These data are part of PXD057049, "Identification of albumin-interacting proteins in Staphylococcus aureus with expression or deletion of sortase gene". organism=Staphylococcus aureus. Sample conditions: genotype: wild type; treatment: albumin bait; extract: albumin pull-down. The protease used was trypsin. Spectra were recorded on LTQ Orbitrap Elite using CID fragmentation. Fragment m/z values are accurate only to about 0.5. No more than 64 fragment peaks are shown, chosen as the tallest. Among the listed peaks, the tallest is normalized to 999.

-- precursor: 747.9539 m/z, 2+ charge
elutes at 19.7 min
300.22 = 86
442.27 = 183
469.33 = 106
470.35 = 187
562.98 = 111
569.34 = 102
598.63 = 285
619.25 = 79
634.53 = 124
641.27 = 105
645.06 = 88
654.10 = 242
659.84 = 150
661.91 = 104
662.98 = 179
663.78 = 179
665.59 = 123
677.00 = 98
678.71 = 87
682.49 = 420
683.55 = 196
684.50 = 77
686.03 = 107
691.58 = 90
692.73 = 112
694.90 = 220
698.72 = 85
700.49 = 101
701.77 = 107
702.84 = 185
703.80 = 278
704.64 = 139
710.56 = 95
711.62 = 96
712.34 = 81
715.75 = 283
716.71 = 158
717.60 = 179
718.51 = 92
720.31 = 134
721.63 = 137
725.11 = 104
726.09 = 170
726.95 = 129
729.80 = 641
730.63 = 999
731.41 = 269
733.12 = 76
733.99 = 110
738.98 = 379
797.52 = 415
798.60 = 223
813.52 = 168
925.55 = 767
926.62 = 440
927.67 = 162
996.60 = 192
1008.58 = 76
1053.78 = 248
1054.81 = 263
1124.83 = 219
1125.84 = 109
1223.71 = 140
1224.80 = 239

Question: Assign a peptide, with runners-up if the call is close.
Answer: AVEAAKKDLVVVPR
Probability correct: 99%

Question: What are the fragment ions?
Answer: b3 = 300.22 | b5 = 442.27 | y4 = 470.35 | y10(2+) or b11(2+) = 562.98 | y5 = 569.34 | y11(2+) = 598.63 | y12(2+) = 662.98 | y6 = 682.49 | y6+i = 683.55 | p-H2O(2+) = 738.98 | y7 = 797.52 | y7+i = 798.60 | b8 = 813.52 | y8 = 925.55 | b10-NH3 = 1008.58 | y9 = 1053.78 | y10 = 1124.83 | y10+i = 1125.84 | b12 = 1223.71